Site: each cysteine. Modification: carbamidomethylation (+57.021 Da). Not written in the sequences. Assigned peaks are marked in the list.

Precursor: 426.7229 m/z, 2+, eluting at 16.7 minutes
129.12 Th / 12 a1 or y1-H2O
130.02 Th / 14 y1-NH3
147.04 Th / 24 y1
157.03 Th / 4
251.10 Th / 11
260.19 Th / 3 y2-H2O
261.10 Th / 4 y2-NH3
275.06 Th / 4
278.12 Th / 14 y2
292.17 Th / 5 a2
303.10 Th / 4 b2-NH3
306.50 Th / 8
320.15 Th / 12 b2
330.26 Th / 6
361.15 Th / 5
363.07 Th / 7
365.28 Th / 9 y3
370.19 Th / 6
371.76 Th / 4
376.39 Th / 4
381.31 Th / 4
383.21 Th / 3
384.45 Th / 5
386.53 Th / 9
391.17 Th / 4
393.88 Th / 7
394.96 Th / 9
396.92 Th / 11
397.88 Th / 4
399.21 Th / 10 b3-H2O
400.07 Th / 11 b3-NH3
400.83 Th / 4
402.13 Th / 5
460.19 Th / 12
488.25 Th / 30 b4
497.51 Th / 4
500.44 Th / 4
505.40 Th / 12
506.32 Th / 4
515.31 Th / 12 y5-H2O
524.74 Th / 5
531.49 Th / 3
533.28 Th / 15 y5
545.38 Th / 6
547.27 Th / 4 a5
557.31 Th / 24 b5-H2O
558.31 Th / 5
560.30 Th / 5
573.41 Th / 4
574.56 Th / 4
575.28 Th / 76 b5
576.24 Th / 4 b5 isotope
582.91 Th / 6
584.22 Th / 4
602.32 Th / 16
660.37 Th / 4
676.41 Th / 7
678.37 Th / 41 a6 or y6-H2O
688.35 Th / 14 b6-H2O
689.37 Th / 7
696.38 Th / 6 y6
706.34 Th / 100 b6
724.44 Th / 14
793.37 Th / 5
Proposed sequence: RYPASMK
Probability: 99%
Modifications: none | Intensity explained: 64% | Cleavages seen: 5 of 6 | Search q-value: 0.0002 | Observed mass: 851.431 Da | Residues whose order the peaks leave open: P3-A4

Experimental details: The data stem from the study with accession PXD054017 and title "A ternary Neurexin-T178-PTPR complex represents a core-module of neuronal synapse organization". Species in the dataset: Mus musculus and Rattus norvegicus. Sample details: material: brain membrane fraction; treatment: affinity purification with anti-NRX1-3; method: Orbitrap Elite, CID top10. Peptides were produced with trypsin as the protease. Fragments were measured at unit resolution, so match them within 0.5 m/z.